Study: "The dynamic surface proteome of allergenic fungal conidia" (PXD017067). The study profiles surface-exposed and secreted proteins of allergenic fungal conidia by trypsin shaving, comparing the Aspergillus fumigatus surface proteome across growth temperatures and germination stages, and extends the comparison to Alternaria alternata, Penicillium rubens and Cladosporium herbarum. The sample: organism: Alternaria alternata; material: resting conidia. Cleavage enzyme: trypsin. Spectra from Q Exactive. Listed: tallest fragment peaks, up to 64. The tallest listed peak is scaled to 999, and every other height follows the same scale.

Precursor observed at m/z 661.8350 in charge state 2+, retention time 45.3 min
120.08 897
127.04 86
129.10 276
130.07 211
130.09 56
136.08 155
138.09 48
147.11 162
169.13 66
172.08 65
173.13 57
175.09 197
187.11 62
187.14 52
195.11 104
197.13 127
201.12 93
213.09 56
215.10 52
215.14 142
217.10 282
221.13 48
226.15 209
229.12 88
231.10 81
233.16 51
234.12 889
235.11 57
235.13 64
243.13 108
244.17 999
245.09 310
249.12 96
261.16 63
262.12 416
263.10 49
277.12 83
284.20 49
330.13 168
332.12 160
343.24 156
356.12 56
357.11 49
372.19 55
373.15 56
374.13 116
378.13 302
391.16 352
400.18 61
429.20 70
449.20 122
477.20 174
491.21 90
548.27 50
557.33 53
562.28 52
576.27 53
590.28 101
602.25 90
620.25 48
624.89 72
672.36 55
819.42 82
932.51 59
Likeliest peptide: NFELFDDVVPK - 0.99
Formula: C62H91N13O19 | Share of listed intensity explained: 72% | Cleavages seen: 8 of 10 | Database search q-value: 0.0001 | Measured neutral mass: 1321.655 Da | Peptide ends: one end was not made by the enzyme
Annotated peaks: 244.17 (y2); 120.08 (imm(F)); 234.12 (a2); 262.12 (b2); 391.16 (b3); 245.09 (b2-NH3); 378.13 (internal-FDD); 129.10 (y1-H2O); 226.15 (y2-H2O); 477.20 (internal-FDDV); 330.13 (internal-DDV); 147.11 (y1); 343.24 (y3); 215.14 (internal-EL-CO); 197.13 (internal-VP); 374.13 (b3-NH3); 243.13 (internal-EL); 249.12 (internal-FE-CO); 491.21 (internal-LFDD); 277.12 (internal-FE); 819.42 (y7); 429.20 (internal-DDVV); 169.13 (internal-VP-CO); 261.16 (internal-LF); 187.11 (internal-DV-CO); 932.51 (y8); 235.11 (internal-FD-CO); 373.15 (b3-H2O); 130.09 (y1-NH3); 672.36 (y6); 557.33 (y5); 215.10 (internal-DV); 233.16 (internal-LF-CO); 263.10 (internal-FD)